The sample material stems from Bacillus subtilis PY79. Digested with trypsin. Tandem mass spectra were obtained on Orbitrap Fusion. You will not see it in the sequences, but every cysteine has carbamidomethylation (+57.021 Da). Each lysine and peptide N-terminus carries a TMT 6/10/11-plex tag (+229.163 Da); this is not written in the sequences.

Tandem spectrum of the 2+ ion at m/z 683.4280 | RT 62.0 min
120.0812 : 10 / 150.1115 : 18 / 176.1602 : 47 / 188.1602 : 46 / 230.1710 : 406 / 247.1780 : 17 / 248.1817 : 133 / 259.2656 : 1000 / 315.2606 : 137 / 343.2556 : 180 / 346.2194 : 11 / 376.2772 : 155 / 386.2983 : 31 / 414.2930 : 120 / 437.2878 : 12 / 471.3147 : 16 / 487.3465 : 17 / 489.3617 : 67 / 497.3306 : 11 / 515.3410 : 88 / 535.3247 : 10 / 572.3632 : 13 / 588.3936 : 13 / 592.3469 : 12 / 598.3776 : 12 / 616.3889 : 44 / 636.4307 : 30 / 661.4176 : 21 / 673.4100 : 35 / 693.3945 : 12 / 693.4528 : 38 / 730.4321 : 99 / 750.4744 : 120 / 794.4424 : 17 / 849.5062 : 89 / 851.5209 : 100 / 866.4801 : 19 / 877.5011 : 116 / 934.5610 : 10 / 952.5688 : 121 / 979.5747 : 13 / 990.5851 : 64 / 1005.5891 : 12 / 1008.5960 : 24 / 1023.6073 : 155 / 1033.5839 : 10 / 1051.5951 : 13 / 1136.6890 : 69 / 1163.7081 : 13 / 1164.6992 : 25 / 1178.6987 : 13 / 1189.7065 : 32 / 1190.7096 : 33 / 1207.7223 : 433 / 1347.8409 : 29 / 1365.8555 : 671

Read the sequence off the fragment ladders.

Neutral precursor mass: 1364.841 Da, from m/z 683.4280 at charge 2+.

The y-ion series, read from the C-terminus, with a start of 19.018 (water plus a proton):
y1 376.2772: +357.2594 = K(+229.16)
y2 489.3617: +113.0845 = L/I
y3 636.4307: +147.0690 = F
y4 693.4528: +57.0221 = G
y5 750.4744: +57.0216 = G
y6 851.5209: +101.0465 = T
y7 952.5688: +101.0479 = T
y8 1023.6073: +71.0385 = A
Subtracting the last y ion from MH+: 342.24 = L/I with the terminal +229.16

b series, reading in from the N-terminus, initial value a proton (1.007):
b1 343.2556: +342.2483 = L/I with the terminal +229.16
b2 414.2930: +71.0374 = A
b3 515.3410: +101.0480 = T
b4 616.3889: +101.0479 = T
b5 673.4100: +57.0211 = G
b6 730.4321: +57.0221 = G
b7 877.5011: +147.0690 = F
b8 990.5851: +113.0840 = L/I
Step from the final b ion to the whole peptide (MH+ - H2O): 357.25 = K(+229.16)

Peptide match LATTGGFLK; calc. mass 1364.843 Da. Telling L from I takes more than these masses.

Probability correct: 99%
Peak assignments: 376.28 is y1, 489.36 is y2, 636.43 is y3, 693.45 is y4, 750.47 is y5, 851.52 is y6, 952.57 is y7, 1023.61 is y8, 343.26 is b1, 414.29 is b2, 515.34 is b3, 616.39 is b4, 673.41 is b5, 730.43 is b6, 877.50 is b7, 990.59 is b8, 934.56 is y7-H2O, 1005.59 is y8-H2O, 497.33 is b3-H2O, 598.38 is b4-H2O, 315.26 is a1, 386.30 is a2, 487.35 is a3, 588.39 is a4, 849.51 is a7, 1365.86 is precursor, 120.08 is imm F, 230.17 is cleaved tag